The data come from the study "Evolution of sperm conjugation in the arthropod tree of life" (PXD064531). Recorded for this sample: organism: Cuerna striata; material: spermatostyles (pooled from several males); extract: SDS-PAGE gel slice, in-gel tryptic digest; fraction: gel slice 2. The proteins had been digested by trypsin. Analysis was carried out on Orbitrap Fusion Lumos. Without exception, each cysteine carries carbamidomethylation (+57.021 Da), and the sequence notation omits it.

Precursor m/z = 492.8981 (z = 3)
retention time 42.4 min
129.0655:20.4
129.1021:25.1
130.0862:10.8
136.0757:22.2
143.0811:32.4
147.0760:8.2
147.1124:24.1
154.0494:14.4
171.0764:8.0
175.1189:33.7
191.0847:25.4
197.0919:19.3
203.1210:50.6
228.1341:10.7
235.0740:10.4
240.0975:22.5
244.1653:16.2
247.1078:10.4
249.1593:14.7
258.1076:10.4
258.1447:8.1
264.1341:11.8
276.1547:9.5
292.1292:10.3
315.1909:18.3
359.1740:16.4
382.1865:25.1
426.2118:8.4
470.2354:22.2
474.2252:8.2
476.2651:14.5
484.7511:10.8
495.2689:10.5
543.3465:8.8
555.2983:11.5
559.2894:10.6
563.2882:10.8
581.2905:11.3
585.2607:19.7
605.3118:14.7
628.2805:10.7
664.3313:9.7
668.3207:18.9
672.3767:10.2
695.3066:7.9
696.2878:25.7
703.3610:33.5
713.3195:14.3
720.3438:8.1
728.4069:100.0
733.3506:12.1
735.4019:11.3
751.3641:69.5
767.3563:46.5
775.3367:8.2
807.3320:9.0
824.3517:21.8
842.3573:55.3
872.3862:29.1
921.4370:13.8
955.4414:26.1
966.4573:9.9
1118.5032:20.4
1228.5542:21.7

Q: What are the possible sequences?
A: MVQYIEQDGHEK [99%]

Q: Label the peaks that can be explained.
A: y1-H2O 129.10 | y1-NH3 130.09 | imm(Y) 136.08 | y1 147.11 | a2 203.12 | y2-H2O 258.14 | y2 276.15 | b3 359.17 | y4 470.24 | y5 585.26 | y6-H2O 695.31 | y6-NH3 696.29 | y6 713.32 | y7-H2O 824.35 | y7 842.36 | y8 955.44 | y9 1118.50 | y10-H2O 1228.55

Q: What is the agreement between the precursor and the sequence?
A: Using the theoretical m/z of 492.8978, one obtains an error of +0.7 ppm.

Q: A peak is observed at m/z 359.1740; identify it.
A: m/z 359.1740, ion b3, the first 3 residues (MVQ), charge 1+.

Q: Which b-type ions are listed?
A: b3.

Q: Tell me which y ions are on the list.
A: y1, y2, y4, y5, y6, y7, y8 and y9.